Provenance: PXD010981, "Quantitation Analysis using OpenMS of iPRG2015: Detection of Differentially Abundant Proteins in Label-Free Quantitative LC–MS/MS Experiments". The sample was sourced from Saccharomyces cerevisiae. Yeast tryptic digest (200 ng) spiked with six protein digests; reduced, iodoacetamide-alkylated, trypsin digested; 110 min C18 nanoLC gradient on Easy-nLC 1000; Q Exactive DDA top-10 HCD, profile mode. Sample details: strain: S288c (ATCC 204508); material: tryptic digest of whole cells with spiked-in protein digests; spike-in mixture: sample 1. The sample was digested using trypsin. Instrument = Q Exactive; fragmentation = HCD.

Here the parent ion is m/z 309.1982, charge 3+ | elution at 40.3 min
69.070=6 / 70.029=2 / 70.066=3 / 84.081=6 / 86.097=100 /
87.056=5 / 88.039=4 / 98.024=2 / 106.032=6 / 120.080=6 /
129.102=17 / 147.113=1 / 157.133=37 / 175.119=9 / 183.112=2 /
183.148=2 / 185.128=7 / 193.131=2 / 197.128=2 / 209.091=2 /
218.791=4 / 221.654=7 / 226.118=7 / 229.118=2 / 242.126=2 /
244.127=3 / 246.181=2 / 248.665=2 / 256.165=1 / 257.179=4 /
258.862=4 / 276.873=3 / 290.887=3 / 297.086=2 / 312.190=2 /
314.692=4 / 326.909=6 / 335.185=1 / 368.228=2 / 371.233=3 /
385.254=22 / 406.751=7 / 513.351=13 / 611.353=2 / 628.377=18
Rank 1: IAIDKPIR
Estimated confidence: confident, 99%
Modifications: none
Theoretical neutral mass: 924.5757 Da
Error: -3.1 ppm
Share of listed intensity explained: 72%
Bonds covered: 6 of 7
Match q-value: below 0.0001
From protein: Aldehyde dehydrogenase 5, mitochondrial (ALD5, P40047)
Position in protein: 513-520
Taxon: Saccharomyces cerevisiae
Observed mass: 924.573 Da
Residues whose order the peaks leave open: P6-I7
Assignments:
86.097: Imm-L/I
157.133: a2
385.254: y3
628.377: y5
513.351: y4
175.119: y1
185.128: b2
406.751: y7^2
84.081: Imm-K-NH3
257.179: y4^2
314.692: y5^2
88.039: Imm-D
244.127: DK internal
371.233: y6^2
70.066: Imm-P
368.228: y3-NH3
248.665: y4-NH3^2
193.131: y3^2
611.353: y5-NH3
229.118: ID internal